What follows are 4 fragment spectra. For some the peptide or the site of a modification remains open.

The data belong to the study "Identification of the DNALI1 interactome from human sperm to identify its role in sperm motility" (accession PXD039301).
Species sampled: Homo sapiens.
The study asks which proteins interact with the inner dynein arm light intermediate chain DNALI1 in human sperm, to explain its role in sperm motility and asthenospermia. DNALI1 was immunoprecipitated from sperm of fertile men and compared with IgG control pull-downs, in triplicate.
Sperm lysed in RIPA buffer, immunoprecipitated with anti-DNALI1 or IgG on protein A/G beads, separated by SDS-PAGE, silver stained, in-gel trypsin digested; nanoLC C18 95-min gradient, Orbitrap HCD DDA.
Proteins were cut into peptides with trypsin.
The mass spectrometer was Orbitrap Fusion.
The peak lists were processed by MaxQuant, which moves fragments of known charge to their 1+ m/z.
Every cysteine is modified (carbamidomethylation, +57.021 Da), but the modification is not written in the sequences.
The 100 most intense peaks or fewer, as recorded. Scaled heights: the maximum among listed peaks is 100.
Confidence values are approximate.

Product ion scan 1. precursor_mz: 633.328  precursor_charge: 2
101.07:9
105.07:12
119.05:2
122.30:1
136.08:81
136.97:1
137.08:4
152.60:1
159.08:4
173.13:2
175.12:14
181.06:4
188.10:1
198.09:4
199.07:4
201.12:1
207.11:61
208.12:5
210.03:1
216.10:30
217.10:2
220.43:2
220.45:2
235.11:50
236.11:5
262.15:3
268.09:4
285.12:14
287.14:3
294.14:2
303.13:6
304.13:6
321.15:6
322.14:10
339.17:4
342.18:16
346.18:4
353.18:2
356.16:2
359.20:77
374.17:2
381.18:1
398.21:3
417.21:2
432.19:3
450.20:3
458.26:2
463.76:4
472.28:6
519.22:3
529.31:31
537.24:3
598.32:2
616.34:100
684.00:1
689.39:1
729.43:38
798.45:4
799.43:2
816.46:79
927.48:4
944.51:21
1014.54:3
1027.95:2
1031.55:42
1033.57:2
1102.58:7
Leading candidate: none found

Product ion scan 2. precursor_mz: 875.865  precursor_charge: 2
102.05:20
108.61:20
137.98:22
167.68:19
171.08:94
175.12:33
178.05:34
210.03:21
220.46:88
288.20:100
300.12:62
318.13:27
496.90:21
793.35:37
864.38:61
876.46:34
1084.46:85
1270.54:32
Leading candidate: none found

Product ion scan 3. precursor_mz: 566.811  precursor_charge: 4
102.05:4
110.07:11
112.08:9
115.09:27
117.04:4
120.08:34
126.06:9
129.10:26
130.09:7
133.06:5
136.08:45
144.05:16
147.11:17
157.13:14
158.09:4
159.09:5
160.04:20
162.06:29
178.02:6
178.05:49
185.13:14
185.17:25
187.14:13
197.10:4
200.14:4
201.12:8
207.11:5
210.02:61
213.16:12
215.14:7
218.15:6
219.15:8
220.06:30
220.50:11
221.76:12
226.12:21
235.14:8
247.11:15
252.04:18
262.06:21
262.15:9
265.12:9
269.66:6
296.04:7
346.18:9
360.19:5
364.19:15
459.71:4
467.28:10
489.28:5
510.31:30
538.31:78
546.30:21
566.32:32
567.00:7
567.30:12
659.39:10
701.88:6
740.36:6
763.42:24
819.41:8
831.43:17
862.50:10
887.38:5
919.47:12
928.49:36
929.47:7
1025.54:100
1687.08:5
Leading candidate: GRPK(fo)APQVYTIPPPKEQMAK (prob. 0.40)
Fragment assignments:
- 102.05: imm. E
- 129.10: y_1-H2O
- 130.09: y_1-NH3
- 136.08: imm. Y
- 147.11: y_1
- 197.10: b_2-NH3
- 201.12: y_2-NH3
- 218.15: y_2
- 269.66: b_5++
- 346.18: int(VYT-H2O)
- 364.19: int(VYT)
- 467.28: b_4
- 510.31: a_5
- 538.31: b_5
- 701.88: y_12++
- 763.42: b_7
- 831.43: y_7
- 862.50: b_8
- 928.49: y_8
- 1025.54: b_9

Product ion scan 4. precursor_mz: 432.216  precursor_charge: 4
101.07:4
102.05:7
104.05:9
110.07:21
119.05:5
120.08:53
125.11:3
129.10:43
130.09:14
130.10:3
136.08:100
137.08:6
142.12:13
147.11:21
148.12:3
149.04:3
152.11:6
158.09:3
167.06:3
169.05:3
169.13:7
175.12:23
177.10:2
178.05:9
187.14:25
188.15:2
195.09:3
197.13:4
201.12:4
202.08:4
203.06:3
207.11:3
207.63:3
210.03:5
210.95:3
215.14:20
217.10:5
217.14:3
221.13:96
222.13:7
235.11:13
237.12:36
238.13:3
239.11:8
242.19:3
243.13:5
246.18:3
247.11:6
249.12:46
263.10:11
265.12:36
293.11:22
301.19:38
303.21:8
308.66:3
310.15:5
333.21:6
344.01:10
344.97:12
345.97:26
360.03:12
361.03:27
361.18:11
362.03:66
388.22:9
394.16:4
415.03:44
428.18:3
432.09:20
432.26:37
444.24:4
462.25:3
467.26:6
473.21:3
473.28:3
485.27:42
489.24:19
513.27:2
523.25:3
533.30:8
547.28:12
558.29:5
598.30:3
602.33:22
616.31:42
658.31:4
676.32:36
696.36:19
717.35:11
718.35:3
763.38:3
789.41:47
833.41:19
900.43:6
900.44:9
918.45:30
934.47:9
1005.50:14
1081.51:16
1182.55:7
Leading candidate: LKSNN(deam)YATHYAESVK (prob. 0.55); or LKSN(deam)NYATHYAESVK (prob. 0.45)
Fragment assignments (first sequence):
- 102.05: imm. E
- 110.07: imm. H
- 129.10: y_1-H2O
- 130.09: y_1-NH3
- 130.10: y_1-H2O isotope
- 136.08: imm. Y
- 137.08: imm. Y isotope
- 147.11: y_1
- 148.12: y_1 isotope
- 242.19: b_2
- 246.18: y_2
- 333.21: y_3
- 361.18: b_6++
- 444.24: y_4-H2O
- 462.25: y_4
- 558.29: b_5
- 696.36: y_6
- 833.41: y_7
- 934.47: y_8
- 1005.50: y_9